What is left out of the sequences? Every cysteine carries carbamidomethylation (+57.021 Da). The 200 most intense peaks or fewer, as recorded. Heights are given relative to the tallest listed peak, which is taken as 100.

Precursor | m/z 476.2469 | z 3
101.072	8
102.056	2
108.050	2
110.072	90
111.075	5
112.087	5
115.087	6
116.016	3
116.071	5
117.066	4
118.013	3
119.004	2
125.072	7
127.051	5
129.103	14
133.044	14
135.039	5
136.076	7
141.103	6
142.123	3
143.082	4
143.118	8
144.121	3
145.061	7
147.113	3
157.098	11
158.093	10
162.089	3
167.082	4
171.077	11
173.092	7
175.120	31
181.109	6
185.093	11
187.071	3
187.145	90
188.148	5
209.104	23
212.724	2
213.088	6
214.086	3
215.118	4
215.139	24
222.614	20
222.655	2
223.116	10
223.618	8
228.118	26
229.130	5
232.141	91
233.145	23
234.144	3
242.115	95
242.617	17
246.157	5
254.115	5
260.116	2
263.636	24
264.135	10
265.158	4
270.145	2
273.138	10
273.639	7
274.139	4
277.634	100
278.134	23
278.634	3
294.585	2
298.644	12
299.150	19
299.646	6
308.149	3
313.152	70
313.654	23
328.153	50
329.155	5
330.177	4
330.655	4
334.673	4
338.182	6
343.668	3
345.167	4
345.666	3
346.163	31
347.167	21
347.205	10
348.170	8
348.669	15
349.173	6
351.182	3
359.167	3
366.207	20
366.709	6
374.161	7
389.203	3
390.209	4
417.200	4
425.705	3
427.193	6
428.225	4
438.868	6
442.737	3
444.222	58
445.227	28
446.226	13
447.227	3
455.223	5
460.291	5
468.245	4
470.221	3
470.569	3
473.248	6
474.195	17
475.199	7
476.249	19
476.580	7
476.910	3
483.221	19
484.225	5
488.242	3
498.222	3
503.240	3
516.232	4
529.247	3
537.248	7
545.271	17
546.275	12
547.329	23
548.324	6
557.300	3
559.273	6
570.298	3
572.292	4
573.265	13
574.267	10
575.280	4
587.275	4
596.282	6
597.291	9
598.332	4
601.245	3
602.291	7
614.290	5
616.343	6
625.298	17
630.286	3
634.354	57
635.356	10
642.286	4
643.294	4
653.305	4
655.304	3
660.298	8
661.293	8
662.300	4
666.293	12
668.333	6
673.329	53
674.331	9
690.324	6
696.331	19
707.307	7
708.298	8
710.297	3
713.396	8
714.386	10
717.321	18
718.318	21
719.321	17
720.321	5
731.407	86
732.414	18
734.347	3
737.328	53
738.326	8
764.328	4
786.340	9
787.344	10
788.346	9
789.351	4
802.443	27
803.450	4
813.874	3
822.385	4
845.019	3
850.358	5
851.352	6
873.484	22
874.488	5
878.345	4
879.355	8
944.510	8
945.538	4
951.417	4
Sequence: HAHHAAAPSSLTAR
Confidence in the match: 0.99
PTMs: none
Matched intensity: 50%
Observed mass: 1425.719 Da
Interpreted peaks:
y1: 175.120
y2: 246.157
y3: 347.205
y4: 460.291
y6: 634.354
y7: 731.407
y7++: 366.207
y8: 802.443
y9: 873.484
y10: 944.510
b2: 209.104
b3: 346.163
b4: 483.221
b4++: 242.115
b5++: 277.634
b6: 625.298
b6++: 313.152
b7: 696.331
b7++: 348.669
y1-NH3: 158.093
y2-NH3: 229.130
y3-NH3: 330.177
y5-H2O++: 265.158
y6-H2O: 616.343
y7-H2O: 713.396
y7-NH3: 714.386
b3-H2O: 328.153
a2: 181.109
precursor-NH3+++: 470.569
precursor+++: 476.249
int AA-CO: 115.087
int AA: 143.082
int PS-CO: 157.098
int PS-H2O: 167.082
int TA: 173.092
int PS: 185.093
int LT-CO: 187.145
int LT: 215.139
int HAAA: 351.182
int SSLT: 389.203
int AHHA: 417.200
immonium H: 110.072
immonium R-NH3: 112.087
immonium H isotope: 111.075
int LT-CO isotope: 188.148
b4++ isotope: 242.617
b5++ isotope: 278.134
b5++ 2nd isotope: 278.634
b6++ isotope: 313.654
b3-H2O isotope: 329.155
b7++ isotope: 349.173
y7++ isotope: 366.709
precursor+++ isotope: 476.580
precursor+++ 2nd isotope: 476.910
b4 isotope: 484.225
y6 isotope: 635.356
y7 isotope: 732.414
y8 isotope: 803.450
y9 isotope: 874.488

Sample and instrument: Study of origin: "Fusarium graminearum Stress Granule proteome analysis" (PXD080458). The biological material was derived from Fusarium graminearum. Experimental condition: extract: stress granule-enriched fraction. enzyme=trypsin. The mass spectrometer used for acquisition was Q Exactive.